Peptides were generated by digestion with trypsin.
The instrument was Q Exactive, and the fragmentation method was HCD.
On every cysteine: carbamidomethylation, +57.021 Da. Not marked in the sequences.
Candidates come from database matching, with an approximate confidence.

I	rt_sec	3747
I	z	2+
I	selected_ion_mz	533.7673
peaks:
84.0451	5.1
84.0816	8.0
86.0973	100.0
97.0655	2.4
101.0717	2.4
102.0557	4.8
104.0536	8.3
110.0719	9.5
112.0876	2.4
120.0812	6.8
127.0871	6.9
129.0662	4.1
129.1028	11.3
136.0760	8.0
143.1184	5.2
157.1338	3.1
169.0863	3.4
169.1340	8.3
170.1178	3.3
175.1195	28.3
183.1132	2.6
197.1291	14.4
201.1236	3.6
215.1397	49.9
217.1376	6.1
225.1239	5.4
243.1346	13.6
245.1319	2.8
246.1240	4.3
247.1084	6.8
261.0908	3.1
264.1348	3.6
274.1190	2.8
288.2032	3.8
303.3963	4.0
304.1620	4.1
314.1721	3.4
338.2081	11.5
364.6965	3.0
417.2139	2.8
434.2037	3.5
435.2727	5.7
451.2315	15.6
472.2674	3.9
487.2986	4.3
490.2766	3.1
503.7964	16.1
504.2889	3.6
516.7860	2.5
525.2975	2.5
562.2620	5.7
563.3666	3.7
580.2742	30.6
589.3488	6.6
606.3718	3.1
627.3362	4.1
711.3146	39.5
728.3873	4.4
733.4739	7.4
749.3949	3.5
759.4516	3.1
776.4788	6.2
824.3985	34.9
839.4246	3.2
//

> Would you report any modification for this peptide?
No.

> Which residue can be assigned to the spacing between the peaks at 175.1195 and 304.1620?
Measured gap 129.0425 versus residue mass 129.0426: a match to glutamate (E).

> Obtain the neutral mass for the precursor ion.
With 1.00728 as the proton mass, (m/z − 1.00728) × 2 = 1065.520 Da.

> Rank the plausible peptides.
EILMEFER 99%

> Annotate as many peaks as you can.
* 84.0451 = imm E-H2O
* 86.0973 = imm L/I
* 102.0557 = a(1)+
* 104.0536 = imm M
* 112.0876 = imm R-NH3
* 120.0812 = imm F
* 175.1195 = y(1)+
* 215.1397 = a(2)+
* 217.1376 = internal-LM-CO
* 225.1239 = b(2)-H2O+
* 243.1346 = b(2)+
* 245.1319 = internal-LM
* 261.0908 = internal-ME
* 304.1620 = y(2)+
* 338.2081 = b(3)-H2O+
* 434.2037 = y(3)-NH3+
* 451.2315 = y(3)+
* 562.2620 = y(4)-H2O+
* 580.2742 = y(4)+
* 711.3146 = y(5)+
* 824.3985 = y(6)+

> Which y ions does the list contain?
y1, y2, y3, y4, y5 and y6.

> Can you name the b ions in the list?
b2.

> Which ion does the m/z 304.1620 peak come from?
The peak at m/z 304.1620 belongs to y(2)+, i.e. the last 2 residues (ER), charge 1+.

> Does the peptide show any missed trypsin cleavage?
The peptide contains none.